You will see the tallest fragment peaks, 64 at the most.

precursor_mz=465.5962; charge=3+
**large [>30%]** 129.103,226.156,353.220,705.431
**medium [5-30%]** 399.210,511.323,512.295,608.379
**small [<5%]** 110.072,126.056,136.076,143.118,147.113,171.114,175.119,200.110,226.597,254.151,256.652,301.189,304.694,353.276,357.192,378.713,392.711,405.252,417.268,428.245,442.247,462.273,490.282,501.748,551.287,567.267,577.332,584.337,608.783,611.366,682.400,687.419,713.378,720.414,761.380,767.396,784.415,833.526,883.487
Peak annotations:
y1	175.119
y3	399.210
y3++	200.110
y4	512.295
y4++	256.652
y5	611.366
y6	682.400
b5	584.337
b6	713.378
b6++	357.192
b7	784.415
b7++	392.711
b8	883.487
b8++	442.247
b7-NH3	767.396
imm(H)	110.072
Sequence: KRPMAEAVLSHR, 90%
Modified residues: none | Chemical formula: C59H103N21O16S | Mass error: +4.0 ppm | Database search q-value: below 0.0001

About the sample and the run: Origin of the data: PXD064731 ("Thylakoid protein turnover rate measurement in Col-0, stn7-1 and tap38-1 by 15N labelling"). Sample origin: Arabidopsis thaliana. Sample conditions: strain: Col-0; genotype: wild type; treatment: 15N metabolic labelling. Digest: trypsin. MS/MS on Orbitrap Exploris 240, fragmentation by HCD.